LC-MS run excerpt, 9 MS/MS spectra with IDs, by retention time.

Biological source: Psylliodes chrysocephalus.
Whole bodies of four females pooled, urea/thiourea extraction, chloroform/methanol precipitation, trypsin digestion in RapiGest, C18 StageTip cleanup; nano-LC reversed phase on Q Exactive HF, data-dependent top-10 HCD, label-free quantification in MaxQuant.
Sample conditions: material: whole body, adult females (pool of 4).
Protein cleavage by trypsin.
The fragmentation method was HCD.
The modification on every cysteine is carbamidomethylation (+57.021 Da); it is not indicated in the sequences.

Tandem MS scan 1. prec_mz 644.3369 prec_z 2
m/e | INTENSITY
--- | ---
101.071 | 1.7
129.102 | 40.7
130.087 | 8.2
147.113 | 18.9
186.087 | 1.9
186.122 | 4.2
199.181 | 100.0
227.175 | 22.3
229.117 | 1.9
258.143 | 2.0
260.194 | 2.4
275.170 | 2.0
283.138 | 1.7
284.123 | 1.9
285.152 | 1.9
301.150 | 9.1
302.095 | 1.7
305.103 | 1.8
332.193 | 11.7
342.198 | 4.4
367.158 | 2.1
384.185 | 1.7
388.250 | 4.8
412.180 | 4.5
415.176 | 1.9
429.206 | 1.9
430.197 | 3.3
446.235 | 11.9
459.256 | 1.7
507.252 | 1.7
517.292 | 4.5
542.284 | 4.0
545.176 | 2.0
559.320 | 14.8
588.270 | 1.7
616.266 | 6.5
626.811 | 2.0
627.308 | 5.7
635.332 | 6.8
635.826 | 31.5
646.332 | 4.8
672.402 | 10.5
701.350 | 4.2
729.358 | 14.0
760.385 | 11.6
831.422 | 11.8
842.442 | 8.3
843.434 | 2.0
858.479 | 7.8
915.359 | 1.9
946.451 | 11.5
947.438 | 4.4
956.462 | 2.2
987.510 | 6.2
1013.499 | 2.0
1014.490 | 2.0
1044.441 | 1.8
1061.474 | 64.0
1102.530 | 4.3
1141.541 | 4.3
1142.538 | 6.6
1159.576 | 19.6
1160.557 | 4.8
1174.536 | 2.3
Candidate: KGDEWILNGQK (confidence 99%)
Modified residues: none; Calculated mass: 1286.6619 Da; Precursor error: -2.1 ppm; Backbone bonds with an ion: 10 of 10; Source protein: Medium-chain specific acyl-CoA dehydrogenase, mitochondrial (PSYICH_LOCUS7886, A0A9P0G9H5)
Assignments:
129.10	y1-H2O
635.83	prec-NH3²⁺
1159.58	y10
147.11	y1
559.32	y5
729.36	b6
446.24	y4
332.19	y3
672.40	y6
301.15	b3
842.44	b7
130.09	y1-NH3
858.48	y7
635.33	prec-H2O²⁺
1142.54	y10-NH3
616.27	b5
987.51	y8
412.18	b4-H2O
186.12	b2
542.28	y5-NH3
430.20	b4
1013.50	b9
275.17	y2
258.14	y2-NH3
284.12	b3-NH3
429.21	y4-NH3
507.25	b9²⁺
283.14	b3-H2O
101.07	Imm-Q
302.10	GDE internal
Probable co-eluting peptide: LIDDANEEQLK (2+), giving b2 227.18, y2 260.19, b3 342.20, y6 760.39, y7 831.42, y8 946.45, y9 1061.47, b10 1141.54

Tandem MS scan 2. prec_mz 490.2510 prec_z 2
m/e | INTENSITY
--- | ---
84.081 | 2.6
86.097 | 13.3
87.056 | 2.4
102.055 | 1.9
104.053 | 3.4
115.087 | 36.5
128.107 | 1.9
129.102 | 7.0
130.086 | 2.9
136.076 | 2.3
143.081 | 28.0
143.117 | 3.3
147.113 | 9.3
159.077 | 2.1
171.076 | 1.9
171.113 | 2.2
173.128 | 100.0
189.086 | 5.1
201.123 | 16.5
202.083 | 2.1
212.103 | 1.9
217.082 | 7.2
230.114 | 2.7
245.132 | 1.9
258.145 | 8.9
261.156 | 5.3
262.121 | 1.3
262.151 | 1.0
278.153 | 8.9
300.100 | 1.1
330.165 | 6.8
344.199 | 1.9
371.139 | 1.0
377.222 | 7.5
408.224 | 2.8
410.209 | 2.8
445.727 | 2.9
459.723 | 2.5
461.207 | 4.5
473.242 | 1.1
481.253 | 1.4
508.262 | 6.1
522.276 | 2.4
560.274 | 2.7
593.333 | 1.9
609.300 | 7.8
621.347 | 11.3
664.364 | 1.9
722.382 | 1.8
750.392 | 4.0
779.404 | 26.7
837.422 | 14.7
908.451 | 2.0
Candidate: AASELMVMK (confidence 99%)
Modified residues: none; Calculated mass: 978.4878 Da; Precursor error: -0.4 ppm; Backbone bonds with an ion: 8 of 8; Source protein: Fatty acid synthase (PSYICH_LOCUS15116, A0A9P0DBQ1)
Assignments:
115.09	a2
143.08	b2
837.42	y7
86.10	Imm-L/I
621.35	y5
147.11	y1
278.15	y2
377.22	y3
129.10	y1-H2O
330.17	SEL internal
508.26	y4
461.21	SELM internal
750.39	y6
104.05	Imm-M
445.73	y8-H2O²⁺
130.09	y1-NH3
410.21	y7-H2O²⁺
230.11	b3
84.08	Imm-K-NH3
908.45	y8
212.10	b3-H2O
344.20	LMV internal
102.06	Imm-E
473.24	ELMV internal

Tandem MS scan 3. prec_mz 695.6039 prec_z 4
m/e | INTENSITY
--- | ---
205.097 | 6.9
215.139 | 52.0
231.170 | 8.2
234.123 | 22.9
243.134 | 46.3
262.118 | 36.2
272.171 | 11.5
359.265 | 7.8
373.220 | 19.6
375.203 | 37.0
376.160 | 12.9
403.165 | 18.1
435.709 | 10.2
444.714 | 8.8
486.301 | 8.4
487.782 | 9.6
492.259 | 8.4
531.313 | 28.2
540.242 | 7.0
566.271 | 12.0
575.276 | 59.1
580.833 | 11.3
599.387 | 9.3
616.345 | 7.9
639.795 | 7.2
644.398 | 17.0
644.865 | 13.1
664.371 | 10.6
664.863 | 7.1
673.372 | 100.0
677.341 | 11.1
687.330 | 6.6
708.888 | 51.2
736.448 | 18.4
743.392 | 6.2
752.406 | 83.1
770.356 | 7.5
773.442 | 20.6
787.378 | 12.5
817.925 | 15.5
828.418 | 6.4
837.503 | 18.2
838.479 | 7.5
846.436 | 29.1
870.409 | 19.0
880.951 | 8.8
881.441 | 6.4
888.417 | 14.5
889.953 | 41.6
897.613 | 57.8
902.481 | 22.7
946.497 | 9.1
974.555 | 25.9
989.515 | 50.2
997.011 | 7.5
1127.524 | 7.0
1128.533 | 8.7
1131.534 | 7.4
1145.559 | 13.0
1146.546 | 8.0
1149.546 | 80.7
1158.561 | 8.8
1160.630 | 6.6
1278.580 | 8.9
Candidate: FGGNPNSITISGMSAGGASVHTHLITPR (confidence 99%)
Modified residues: none; Calculated mass: 2778.3871 Da; Precursor error: -0.2 ppm; Backbone bonds with an ion: 21 of 27; Source protein: Carboxylic ester hydrolase (PSYICH_LOCUS2120, A0A9P0CIA8)
Assignments:
673.37	y13²⁺
752.41	y15²⁺
215.14	IT internal
708.89	y14²⁺
889.95	y18²⁺
262.12	b3
846.44	y17²⁺
974.56	y8
234.12	a3
373.22	y3
870.41	b9-H2O
736.45	y6
837.50	y7
817.93	y16²⁺
888.42	b9
644.87	y12²⁺
1145.56	b12
376.16	b4
787.38	b8
272.17	y2
580.83	y10²⁺
664.37	y13-H2O²⁺
487.78	y8²⁺
599.39	y5
946.50	y19²⁺
880.95	y18-H2O²⁺
1128.53	b12-NH3
486.30	y4
616.35	y11²⁺
997.01	y20²⁺
770.36	b8-NH3
664.86	y13-NH3²⁺
205.10	b2
881.44	y18-NH3²⁺
743.39	y15-H2O²⁺

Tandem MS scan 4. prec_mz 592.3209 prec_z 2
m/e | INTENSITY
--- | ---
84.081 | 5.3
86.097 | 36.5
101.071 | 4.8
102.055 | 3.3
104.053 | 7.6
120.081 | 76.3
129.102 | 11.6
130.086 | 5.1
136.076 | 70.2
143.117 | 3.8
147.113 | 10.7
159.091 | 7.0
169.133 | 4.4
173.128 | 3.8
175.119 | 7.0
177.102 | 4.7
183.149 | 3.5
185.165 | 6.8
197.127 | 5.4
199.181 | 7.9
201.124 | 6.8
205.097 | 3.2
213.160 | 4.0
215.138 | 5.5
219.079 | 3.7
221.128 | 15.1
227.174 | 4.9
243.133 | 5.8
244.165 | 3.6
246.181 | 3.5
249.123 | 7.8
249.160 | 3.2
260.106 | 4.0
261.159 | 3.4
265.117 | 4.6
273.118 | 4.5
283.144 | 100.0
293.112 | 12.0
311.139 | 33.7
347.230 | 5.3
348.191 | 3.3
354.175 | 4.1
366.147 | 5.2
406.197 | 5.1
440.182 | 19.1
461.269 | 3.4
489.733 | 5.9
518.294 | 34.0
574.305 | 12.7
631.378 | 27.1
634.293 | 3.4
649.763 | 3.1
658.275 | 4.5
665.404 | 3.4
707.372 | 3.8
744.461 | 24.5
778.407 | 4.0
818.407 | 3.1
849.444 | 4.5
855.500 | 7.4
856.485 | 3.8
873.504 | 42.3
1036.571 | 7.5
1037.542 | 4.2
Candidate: FYELLGNTVK (confidence 99%)
Modified residues: none; Calculated mass: 1182.6285 Da; Precursor error: -1.0 ppm; Backbone bonds with an ion: 9 of 9; Source protein: Trehalase (PSYICH_LOCUS11942, A0A9P0D8G7)
Assignments:
283.14	a2
120.08	Imm-F
136.08	Imm-Y
873.50	y8
86.10	Imm-L/I
518.29	y5
311.14	b2
631.38	y6
744.46	y7
440.18	b3
293.11	YE internal
129.10	y1-H2O
147.11	y1
199.18	LL-CO internal
1036.57	y9
855.50	y8-H2O
201.12	TV internal
243.13	EL internal
215.14	EL-CO internal
347.23	y3
84.08	Imm-K-NH3
130.09	y1-NH3
406.20	YEL internal
227.17	LL internal
265.12	YE-CO internal
273.12	GNT internal
856.49	y8-NH3
173.13	TV-CO internal
246.18	y2
461.27	y4
102.06	Imm-E

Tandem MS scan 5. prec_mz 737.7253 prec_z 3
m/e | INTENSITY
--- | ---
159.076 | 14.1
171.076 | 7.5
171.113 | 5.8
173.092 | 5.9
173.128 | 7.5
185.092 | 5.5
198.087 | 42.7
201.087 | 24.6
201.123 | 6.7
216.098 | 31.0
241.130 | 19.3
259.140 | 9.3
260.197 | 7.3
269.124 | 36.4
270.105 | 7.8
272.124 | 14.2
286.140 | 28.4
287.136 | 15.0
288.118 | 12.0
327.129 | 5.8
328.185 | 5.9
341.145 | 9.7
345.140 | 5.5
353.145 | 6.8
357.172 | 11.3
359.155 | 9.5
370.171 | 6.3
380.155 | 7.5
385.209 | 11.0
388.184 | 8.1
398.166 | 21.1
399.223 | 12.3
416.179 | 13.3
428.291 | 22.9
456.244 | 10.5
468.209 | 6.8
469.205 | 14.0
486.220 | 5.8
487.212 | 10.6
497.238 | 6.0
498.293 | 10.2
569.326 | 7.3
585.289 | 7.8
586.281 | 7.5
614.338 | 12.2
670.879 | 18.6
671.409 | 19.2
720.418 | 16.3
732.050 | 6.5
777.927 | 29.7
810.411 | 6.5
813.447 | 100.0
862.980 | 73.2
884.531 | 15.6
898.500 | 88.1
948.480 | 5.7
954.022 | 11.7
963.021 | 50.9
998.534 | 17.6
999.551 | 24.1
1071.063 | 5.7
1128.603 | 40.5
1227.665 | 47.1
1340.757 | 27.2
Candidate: AGSAEAVADVIVEDNVSRPAIK (confidence 99%)
Modified residues: none; Calculated mass: 2210.1543 Da; Precursor error: -0.1 ppm; Backbone bonds with an ion: 15 of 21; Source protein: Basement membrane-specific heparan sulfate proteoglycan core protein (PSYICH_LOCUS13547, A0A9P0D2X8)
Assignments:
813.45	y15²⁺
898.50	y17²⁺
862.98	y16²⁺
963.02	y18²⁺
1227.67	y11
198.09	b3-H2O
1128.60	y10
269.12	b4-H2O
216.10	b3
777.93	y14²⁺
286.14	VAD internal
1340.76	y12
201.09	AE internal
999.55	y9
428.29	y4
398.17	b5-H2O
671.41	y6
670.88	y12²⁺
998.53	y19²⁺
720.42	y13²⁺
884.53	y8
287.14	b4
272.12	AEA internal
159.08	SA internal
469.21	b6-H2O
416.18	b5
399.22	ADVI internal
614.34	y11²⁺
288.12	SAE internal
954.02	y18-H2O²⁺
385.21	VADV internal
487.21	b6
359.16	SAEA internal
259.14	a4
388.18	a5
586.28	b7
260.20	y2
732.05	prec-NH3³⁺
328.19	DVI internal
173.09	AE-CO internal
171.11	AV internal
345.14	GSAE internal

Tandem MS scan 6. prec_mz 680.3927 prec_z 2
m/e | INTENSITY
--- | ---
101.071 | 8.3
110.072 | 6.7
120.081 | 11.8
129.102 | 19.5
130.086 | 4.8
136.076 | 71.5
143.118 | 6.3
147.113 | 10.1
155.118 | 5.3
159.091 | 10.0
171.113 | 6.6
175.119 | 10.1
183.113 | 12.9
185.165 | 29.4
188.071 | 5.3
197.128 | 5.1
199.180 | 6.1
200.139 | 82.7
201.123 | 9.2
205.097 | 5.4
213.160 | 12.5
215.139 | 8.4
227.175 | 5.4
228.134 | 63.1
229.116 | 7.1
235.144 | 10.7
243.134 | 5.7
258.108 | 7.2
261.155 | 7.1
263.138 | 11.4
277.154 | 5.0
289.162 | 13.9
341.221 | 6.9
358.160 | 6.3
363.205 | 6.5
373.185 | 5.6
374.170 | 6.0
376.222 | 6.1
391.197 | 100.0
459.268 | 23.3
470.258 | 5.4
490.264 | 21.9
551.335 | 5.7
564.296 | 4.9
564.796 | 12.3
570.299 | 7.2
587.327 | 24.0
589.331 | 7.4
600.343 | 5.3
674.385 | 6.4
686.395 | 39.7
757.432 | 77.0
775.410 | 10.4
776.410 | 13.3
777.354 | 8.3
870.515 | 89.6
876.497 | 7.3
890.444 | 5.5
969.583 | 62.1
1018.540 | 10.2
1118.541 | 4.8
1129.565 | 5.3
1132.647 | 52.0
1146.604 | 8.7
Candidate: NLYVIAVQGIGGR (confidence 99%)
Modified residues: none; Calculated mass: 1358.7670 Da; Precursor error: +2.8 ppm; Backbone bonds with an ion: 9 of 12; Source protein: Large ribosomal subunit protein uL14 (PSYICH_LOCUS8605, A0A9P0D0Y4)
Assignments:
391.20	b3
870.52	y9
200.14	a2
757.43	y8
136.08	Imm-Y
228.13	b2
969.58	y10
1132.65	y11
686.40	y7
185.17	VI-CO internal
587.33	y6
459.27	y5
490.26	b4
289.16	y3
213.16	VI internal
263.14	YV internal
235.14	YV-CO internal
175.12	y1
101.07	Imm-Q
570.30	y6-NH3
171.11	AV internal
363.21	a3
674.39	b6
143.12	AV-CO internal
376.22	LYV internal
374.17	b3-NH3
373.19	b3-H2O
277.15	LY internal

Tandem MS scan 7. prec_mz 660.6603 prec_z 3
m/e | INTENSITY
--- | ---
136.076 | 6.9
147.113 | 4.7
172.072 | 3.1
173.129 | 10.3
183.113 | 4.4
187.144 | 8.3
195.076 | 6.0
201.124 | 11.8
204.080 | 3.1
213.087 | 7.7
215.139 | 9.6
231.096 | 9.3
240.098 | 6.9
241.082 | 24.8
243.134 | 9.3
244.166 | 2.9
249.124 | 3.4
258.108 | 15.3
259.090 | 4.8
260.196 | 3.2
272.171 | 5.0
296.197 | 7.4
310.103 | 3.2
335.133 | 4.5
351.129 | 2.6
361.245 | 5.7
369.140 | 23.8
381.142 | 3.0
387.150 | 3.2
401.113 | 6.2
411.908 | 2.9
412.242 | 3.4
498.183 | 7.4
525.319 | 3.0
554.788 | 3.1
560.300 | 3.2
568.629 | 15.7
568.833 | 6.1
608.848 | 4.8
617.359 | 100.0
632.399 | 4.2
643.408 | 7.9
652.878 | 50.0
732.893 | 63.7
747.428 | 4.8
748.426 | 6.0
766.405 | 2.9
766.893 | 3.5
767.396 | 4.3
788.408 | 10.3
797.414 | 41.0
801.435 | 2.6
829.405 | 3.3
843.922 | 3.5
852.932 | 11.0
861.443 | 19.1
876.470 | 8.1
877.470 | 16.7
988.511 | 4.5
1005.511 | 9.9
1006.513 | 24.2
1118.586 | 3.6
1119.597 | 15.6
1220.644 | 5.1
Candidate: EEQECAPSFTFLLRPR (confidence 99%)
Modified residues: only the fixed ones; Calculated mass: 1978.9571 Da; Precursor error: +1.0 ppm; Backbone bonds with an ion: 8 of 15; Source protein: non-specific serine/threonine protein kinase (PSYICH_LOCUS4557, A0A9P0CR31)
Assignments:
617.36	y10²⁺
732.89	y12²⁺
652.88	y11²⁺
797.41	y13²⁺
241.08	b2-H2O
369.14	b3-H2O
861.44	y14²⁺
258.11	EQ internal
852.93	y14-NH3²⁺
788.41	y13-H2O²⁺
231.10	a2
498.18	b4-H2O
240.10	EQ-H2O internal
568.83	y9²⁺
272.17	y2
259.09	b2
608.85	y10-NH3²⁺
249.12	FT internal
387.15	b3
525.32	y8²⁺
Probable co-eluting peptide: VTIEEDGTITIK (2+), giving y1 147.11, b2 201.12, y2 260.20, y3 361.25, y6 632.40, y7 747.43, y8 876.47, y9 1005.51

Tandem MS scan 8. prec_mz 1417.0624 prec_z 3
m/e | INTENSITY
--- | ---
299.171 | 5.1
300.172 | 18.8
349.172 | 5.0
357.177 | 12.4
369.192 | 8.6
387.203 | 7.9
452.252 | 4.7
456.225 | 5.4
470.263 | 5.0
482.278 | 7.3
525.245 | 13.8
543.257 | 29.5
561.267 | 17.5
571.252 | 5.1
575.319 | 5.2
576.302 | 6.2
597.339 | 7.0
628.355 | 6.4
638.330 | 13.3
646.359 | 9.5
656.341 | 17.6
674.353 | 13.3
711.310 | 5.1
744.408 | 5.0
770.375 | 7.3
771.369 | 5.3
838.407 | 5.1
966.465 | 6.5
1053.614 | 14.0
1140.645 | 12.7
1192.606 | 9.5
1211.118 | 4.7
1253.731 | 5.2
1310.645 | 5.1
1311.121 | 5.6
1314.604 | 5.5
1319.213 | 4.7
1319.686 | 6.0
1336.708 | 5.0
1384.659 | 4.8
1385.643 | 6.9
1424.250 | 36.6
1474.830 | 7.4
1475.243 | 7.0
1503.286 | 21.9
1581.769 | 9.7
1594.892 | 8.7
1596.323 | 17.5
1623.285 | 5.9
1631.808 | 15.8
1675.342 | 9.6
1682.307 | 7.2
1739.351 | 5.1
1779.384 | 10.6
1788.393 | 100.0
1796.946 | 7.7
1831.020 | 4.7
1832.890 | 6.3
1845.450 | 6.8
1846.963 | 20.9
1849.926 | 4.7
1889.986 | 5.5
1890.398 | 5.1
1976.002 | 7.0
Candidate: WISSSIPESAWGTPLAQQSSAAYHVNNLLSPVLFHEALK (confidence 90%)
Modified residues: none; Calculated mass: 4248.1644 Da; Precursor error: +0.2 ppm; Backbone bonds with an ion: 16 of 38; Source protein: Fatty acid synthase (PSYICH_LOCUS15116, A0A9P0DBQ1)
Assignments:
1788.39	y33²⁺
1424.25	y26²⁺
543.26	b5-H2O
1503.29	y28²⁺
300.17	b2
656.34	b6-H2O
561.27	b5
1596.32	y29²⁺
1053.61	y9
674.35	b6
1140.65	y10
1779.38	y33-H2O²⁺
1675.34	y31²⁺
646.36	a6
1594.89	y14
369.19	b3-H2O
387.20	b3
597.34	y5
456.23	b4-H2O
1253.73	y11
571.25	PESAW internal
299.17	y5²⁺
470.26	y8-NH3²⁺
744.41	y6
1384.66	b13-H2O
1831.02	y16
1319.21	y24²⁺
1211.12	y22-NH3²⁺

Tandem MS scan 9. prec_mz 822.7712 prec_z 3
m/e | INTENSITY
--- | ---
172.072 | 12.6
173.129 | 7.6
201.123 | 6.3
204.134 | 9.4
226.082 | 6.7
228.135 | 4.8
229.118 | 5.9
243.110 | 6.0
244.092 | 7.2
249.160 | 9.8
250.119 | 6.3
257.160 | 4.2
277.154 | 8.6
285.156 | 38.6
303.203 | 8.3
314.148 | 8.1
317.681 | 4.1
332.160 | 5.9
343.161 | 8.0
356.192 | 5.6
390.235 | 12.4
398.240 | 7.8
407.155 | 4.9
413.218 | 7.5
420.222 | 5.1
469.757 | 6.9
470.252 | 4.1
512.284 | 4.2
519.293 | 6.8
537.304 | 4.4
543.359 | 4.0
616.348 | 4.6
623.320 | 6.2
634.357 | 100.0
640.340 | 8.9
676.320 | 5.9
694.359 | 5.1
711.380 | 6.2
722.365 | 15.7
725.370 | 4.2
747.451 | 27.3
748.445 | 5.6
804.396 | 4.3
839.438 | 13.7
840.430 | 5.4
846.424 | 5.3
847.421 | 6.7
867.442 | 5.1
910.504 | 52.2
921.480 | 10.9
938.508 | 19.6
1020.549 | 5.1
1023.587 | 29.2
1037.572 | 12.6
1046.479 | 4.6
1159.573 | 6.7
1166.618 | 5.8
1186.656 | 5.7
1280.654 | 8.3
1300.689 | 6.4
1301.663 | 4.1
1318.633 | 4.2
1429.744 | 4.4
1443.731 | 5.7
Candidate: NGILNQAQVVENYLYIPFSVGK (confidence 99%)
Modified residues: none; Calculated mass: 2465.2955 Da; Precursor error: -1.5 ppm; Backbone bonds with an ion: 18 of 21; Source protein: Apolipophorin (PSYICH_LOCUS3168, A0A9P0CET2)
Assignments:
634.36	y6
910.50	y8
285.16	b3
1023.59	y9
938.51	b9
839.44	b8
1037.57	b10
172.07	b2
390.24	y4
921.48	b9-NH3
249.16	YL-CO internal
204.13	y2
640.34	b6
277.15	YL internal
1280.65	b12
303.20	y3
314.15	NQA internal
343.16	VEN internal
398.24	b4
244.09	EN internal
519.29	y5-H2O
226.08	EN-H2O internal
1300.69	y11
201.12	VE-CO internal
623.32	b6-NH3
711.38	b7
243.11	NQ internal
332.16	PFS internal
229.12	VE internal
1166.62	b11
1186.66	y10
1443.73	b13
356.19	LNQ internal
1020.55	b10-NH3
694.36	b7-NH3
407.16	ENY internal
228.14	LN internal
616.35	y6-H2O
537.30	y5
1429.74	y12
512.28	b5
257.16	a3
317.68	y6²⁺